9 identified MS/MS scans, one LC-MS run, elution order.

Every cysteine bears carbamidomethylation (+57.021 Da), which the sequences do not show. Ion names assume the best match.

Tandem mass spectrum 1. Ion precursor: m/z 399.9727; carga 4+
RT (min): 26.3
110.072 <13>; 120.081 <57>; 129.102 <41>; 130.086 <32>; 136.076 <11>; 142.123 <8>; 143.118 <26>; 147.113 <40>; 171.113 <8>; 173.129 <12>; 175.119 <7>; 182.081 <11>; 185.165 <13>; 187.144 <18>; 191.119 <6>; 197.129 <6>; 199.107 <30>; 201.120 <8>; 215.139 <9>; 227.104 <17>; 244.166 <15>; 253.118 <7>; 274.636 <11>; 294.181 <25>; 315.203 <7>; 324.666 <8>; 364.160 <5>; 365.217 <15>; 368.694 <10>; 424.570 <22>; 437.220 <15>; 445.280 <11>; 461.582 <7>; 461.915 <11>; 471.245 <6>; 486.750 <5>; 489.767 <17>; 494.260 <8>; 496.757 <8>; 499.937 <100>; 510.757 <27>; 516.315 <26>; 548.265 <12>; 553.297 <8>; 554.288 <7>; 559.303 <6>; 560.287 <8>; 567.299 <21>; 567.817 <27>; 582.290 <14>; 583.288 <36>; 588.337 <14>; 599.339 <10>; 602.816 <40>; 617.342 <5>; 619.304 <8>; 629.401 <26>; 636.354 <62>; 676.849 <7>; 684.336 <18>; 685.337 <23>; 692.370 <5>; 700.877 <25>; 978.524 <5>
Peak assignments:
y1 +K	147.113
y2 +F	294.181
y3 +A	365.217
y9^2	567.817
y10^2 +H	636.354
y10^3	424.570
y11^2 +E	700.877
y12^3 +P	499.937
b2 +VP	197.129
b8^2	486.750
b9^2 +F	560.287
y1-H2O	129.102
y1-NH3	130.086
y11-NH3^2	692.370
PEH internal	364.160
Imm-H	110.072
Imm-F	120.081
Likeliest peptide: VPEHQRPQFLAFK
ID confidence: 99%
Lower-ranked matches: none found

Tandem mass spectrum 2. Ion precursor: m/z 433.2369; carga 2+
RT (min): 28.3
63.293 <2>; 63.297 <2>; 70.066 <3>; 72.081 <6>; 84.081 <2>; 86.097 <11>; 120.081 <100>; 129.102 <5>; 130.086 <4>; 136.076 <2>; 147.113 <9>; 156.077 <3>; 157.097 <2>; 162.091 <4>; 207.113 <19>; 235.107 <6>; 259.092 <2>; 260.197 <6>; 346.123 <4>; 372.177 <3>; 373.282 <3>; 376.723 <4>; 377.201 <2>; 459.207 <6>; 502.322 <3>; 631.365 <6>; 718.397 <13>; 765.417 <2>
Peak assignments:
y1 +K	147.113
y2 +I	260.197
y3 +L	373.282
y4 +E	502.322
y5 +E	631.365
y6 +S	718.397
b2 +FS	235.107
y1-H2O	129.102
y1-NH3	130.086
a2	207.113
EE internal	259.092
SEE internal	346.123
EEL internal	372.177
SEEL internal	459.207
Imm-K-NH3	84.081
Imm-L/I	86.097
Imm-F	120.081
Likeliest peptide: FSEELIK
ID confidence: 99%
Lower-ranked matches: none found

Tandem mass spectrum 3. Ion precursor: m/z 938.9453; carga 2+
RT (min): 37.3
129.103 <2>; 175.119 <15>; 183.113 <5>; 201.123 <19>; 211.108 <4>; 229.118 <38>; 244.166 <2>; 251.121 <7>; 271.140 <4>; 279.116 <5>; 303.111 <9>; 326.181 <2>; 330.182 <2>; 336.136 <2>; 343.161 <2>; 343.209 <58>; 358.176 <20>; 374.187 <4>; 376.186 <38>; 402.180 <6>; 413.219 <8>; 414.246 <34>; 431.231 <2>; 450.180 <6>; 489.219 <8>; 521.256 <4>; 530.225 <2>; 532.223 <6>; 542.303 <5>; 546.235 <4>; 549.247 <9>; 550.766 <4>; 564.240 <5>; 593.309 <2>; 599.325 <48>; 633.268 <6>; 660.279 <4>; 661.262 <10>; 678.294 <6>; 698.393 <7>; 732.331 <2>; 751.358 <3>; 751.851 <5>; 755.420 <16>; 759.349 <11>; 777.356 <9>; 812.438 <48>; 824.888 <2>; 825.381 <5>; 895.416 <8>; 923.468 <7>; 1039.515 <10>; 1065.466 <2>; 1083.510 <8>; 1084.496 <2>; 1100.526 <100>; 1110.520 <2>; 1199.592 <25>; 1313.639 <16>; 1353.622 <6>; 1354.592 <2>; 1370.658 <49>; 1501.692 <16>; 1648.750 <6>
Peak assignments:
y1 +R	175.119
y3 +PA	343.209
y4 +A	414.246
y5 +Q	542.303
y6 +G	599.325
y7 +V	698.393
y8 +G	755.420
y9 +G	812.438
y11 +CQ	1100.526
y11^2	550.766
y12 +V	1199.592
y13 +N	1313.639
y14 +G	1370.658
y15 +M	1501.692
y15^2	751.358
y16^2 +F	824.888
b2 +EV	229.118
b3 +F	376.186
b6 +MGN	678.294
b7 +V	777.356
y3-NH3	326.181
y10-NH3	923.468
y14-NH3	1353.622
b2-H2O	211.108
b3-H2O	358.176
b4-H2O	489.219
b5-H2O	546.235
b6-H2O	660.279
b6-NH3	661.262
b7-H2O	759.349
a2	201.123
FM-CO internal	251.121
GNV internal	271.140
FM internal	279.116
MGN internal	303.111
FMG internal	336.136
MGNV internal	402.180
FMGN internal	450.180
Likeliest peptide: EVFMGNVCQGGVGQAPAR
ID confidence: 99%
Lower-ranked matches: none found

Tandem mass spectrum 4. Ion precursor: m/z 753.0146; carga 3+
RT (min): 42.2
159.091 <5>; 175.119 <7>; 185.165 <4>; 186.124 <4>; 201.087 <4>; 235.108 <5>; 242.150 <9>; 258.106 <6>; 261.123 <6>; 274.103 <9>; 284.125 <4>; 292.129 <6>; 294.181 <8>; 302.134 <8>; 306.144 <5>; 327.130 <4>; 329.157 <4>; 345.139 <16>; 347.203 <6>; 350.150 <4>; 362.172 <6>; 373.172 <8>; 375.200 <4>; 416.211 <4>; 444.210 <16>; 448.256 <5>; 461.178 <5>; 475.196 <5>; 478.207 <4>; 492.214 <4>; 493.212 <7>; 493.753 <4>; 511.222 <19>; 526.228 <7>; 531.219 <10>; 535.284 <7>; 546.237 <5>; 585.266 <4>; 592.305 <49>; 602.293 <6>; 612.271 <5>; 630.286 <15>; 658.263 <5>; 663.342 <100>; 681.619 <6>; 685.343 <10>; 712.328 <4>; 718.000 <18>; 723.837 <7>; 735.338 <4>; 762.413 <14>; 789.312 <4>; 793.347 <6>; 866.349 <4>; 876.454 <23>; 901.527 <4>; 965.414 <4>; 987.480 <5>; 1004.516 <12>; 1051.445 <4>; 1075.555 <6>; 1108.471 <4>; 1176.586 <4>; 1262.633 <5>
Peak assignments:
y1 +R	175.119
y3 +AT	347.203
y4 +T	448.256
y5 +S	535.284
y6 +G	592.305
y7 +A	663.342
y8 +V	762.413
y9 +N	876.454
y10 +Q	1004.516
y11 +A	1075.555
y12 +T	1176.586
b3 +VSD	302.134
b4 +A	373.172
b5 +A	444.210
b6 +W	630.286
b7 +Y	793.347
y10-NH3	987.480
y10-H2O^2	493.753
y14-H2O^2	723.837
b3-H2O	284.125
b6-H2O	612.271
a5	416.211
a6	602.293
SDA internal	274.103
YQ internal	292.129
SDAA internal	345.139
WY internal	350.150
QCTA internal	461.178
WYQ internal	478.207
Imm-W	159.091
Likeliest peptide: VSDAAWYQCTAQNVAGSTATR
ID confidence: 99%
Lower-ranked matches: none found

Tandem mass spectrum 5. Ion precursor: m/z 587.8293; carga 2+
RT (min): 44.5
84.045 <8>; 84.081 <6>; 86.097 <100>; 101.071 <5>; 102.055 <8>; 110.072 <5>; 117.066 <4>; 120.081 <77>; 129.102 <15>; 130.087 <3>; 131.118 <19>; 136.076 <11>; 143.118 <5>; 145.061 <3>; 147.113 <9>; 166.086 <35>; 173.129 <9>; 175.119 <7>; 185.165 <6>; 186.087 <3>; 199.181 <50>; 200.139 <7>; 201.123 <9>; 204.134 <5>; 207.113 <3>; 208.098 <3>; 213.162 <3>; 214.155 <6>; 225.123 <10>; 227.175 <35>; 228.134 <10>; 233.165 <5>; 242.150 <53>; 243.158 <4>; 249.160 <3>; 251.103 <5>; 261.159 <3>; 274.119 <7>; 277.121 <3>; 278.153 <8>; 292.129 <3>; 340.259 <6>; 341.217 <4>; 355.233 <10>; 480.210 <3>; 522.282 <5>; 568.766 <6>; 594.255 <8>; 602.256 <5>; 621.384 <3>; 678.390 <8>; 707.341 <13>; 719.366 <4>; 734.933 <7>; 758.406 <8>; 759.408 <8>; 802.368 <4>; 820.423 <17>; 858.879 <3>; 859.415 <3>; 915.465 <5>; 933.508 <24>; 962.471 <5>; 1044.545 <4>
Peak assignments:
y1 +K	147.113
y2 +M	278.153
y4 +SD	480.210
y5 +N	594.255
y6 +L	707.341
y7 +L	820.423
y8 +I	933.508
b2 +LQ	242.150
b3 +I	355.233
y1-H2O	129.102
y1-NH3	130.087
y9-NH3	1044.545
y9-H2O^2	522.282
b2-NH3	225.123
a2	214.155
ILL internal	340.259
LLN internal	341.217
Imm-Q-NH3	84.045
Imm-K-NH3	84.081
Imm-L/I	86.097
Imm-Q	101.071
Likeliest peptide: LQILLNSDMK
ID confidence: 99%
Lower-ranked matches: none found

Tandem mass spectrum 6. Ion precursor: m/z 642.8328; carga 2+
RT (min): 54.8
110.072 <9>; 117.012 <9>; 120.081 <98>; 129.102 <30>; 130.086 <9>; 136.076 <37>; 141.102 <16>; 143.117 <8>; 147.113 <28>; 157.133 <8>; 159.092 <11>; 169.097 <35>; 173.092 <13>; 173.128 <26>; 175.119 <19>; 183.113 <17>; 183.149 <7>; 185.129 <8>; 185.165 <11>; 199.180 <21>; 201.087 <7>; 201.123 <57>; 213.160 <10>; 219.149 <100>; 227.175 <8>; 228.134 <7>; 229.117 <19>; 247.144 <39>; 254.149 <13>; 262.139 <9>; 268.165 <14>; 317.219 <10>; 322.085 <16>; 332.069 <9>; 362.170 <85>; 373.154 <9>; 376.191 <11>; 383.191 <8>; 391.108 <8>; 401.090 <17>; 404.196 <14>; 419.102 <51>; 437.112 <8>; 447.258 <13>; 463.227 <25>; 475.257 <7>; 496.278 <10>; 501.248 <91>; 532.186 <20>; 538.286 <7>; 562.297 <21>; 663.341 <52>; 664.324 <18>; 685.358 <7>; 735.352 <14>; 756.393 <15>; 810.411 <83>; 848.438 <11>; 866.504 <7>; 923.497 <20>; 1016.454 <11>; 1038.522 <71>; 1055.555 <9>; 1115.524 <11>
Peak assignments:
y1 +R	175.119
y3 +SN	376.191
y4 +S	463.227
y5 +V	562.297
y6 +T	663.341
y7 +F	810.411
y8 +I	923.497
y9 +D	1038.522
b2 +FV	247.144
b3 +D	362.170
b4 +I	475.257
a2	219.149
a4	447.258
TV-CO internal	173.128
TV-H2O internal	183.113
TV internal	201.123
DI internal	229.117
Imm-F	120.081
Likeliest peptide: FVDIFTVSSNR
ID confidence: 99%
Lower-ranked matches: none found

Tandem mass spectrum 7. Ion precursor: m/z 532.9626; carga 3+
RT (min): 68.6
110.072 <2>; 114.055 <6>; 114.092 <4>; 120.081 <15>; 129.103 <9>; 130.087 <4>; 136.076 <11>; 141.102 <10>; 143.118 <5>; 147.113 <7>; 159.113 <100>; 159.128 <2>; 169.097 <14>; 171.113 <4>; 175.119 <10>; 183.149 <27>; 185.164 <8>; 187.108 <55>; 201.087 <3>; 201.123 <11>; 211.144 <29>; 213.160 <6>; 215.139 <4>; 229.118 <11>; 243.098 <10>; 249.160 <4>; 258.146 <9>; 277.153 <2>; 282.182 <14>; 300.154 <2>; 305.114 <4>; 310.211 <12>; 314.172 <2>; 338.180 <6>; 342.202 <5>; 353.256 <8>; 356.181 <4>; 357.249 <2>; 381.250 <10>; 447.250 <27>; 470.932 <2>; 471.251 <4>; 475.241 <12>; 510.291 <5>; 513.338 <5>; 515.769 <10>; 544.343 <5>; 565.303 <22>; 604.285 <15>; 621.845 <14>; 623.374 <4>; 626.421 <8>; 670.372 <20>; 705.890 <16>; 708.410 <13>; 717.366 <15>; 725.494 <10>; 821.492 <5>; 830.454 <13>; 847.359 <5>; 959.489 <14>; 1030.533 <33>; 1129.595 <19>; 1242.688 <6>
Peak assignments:
y1 +R	175.119
y2 +Y	338.180
y3 +H	475.241
y4 +E	604.285
y5 +L	717.366
y6 +L	830.454
y7 +E	959.489
y8 +A	1030.533
y8^2	515.769
y9 +V	1129.595
y9^2	565.303
y10 +L	1242.688
y10^2	621.845
y11^2 +P	670.372
y11^3	447.250
y12^2 +A	705.890
y12^3	470.932
b2 +SV	187.108
b3 +A	258.146
y7-H2O^2	471.251
b2-H2O	169.097
a2	159.113
VA-CO internal	143.118
VA internal	171.113
PL-CO internal	183.149
LV-CO internal	185.164
AE internal	201.087
PL internal	211.144
LV internal	213.160
APL internal	282.182
VAE internal	300.154
PLV internal	310.211
AEL internal	314.172
VAPL internal	381.250
PLVAE internal	510.291
PLVAEL internal	623.374
Imm-H	110.072
Imm-Y	136.076
Likeliest peptide: SVAPLVAELLEHYR
ID confidence: 99%
Lower-ranked matches: none found

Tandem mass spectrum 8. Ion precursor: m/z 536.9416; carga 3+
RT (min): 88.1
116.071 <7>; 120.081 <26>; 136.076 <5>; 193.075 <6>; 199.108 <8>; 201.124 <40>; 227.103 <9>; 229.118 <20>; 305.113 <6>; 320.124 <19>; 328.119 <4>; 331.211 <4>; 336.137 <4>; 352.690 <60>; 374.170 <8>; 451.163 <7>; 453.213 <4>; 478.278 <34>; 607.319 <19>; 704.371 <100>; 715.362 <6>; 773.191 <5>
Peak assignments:
y3 +VGR	331.211
y4 +F	478.278
y5 +E	607.319
y6 +P	704.371
y6^2	352.690
b2 +DL	229.118
a2	201.124
PE-CO internal	199.108
PE internal	227.103
DFG internal	320.124
FGM internal	336.137
PEF internal	374.170
DFGM internal	451.163
Imm-F	120.081
Likeliest peptide: DLIDFGMIPEFVGR
ID confidence: 90%
Lower-ranked matches: none found

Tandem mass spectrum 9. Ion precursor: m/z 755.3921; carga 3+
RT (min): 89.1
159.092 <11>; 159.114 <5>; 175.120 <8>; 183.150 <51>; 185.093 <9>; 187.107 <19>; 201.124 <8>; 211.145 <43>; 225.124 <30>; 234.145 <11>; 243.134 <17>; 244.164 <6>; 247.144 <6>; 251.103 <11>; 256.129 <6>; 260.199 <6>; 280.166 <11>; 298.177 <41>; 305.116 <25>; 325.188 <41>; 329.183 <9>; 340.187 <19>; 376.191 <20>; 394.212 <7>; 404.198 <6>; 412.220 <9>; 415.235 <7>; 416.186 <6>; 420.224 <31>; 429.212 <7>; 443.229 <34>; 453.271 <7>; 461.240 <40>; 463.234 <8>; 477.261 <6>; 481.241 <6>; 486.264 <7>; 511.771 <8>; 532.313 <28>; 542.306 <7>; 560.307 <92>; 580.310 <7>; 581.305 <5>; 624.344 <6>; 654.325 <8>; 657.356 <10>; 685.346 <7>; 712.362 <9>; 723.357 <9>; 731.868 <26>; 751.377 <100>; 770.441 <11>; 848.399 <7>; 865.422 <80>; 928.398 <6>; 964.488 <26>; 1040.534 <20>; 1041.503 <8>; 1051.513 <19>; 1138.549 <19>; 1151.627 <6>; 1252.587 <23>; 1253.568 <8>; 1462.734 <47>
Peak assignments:
y2 +SK	234.145
y3 +W	420.224
y5 +SF	654.325
y6 +P	751.377
y6^2	376.191
y7 +N	865.422
y8 +V	964.488
y9 +S	1051.513
y10 +S	1138.549
y11 +N	1252.587
y13 +PL	1462.734
y13^2	731.868
b2 +[Acetyl]-SI	243.134
b3 +P	340.187
b4 +L	453.271
y7-NH3	848.399
y13-NH3^2	723.357
b2-H2O	225.124
SV-CO internal	159.114
IP-CO internal	183.150
PS internal	185.093
SV internal	187.107
LS internal	201.124
IP internal	211.145
SY internal	251.103
PLS-H2O internal	280.166
PLS internal	298.177
PLN internal	325.188
PLNS internal	412.220
PLSY internal	461.240
PLSYV internal	560.307
PLSYVP internal	657.356
Imm-W	159.092
Likeliest peptide: [Acetyl]-SIPLSYVPLNSSVNPSFWSK
ID confidence: 99%
Lower-ranked matches: none found

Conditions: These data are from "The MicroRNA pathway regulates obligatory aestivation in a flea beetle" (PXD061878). The sample was sourced from Psylliodes chrysocephalus. The sample: material: whole body, adult females (pool of 4). Proteins were subjected to digestion with trypsin. Peptides were fragmented with HCD and the spectra were recorded on Q Exactive.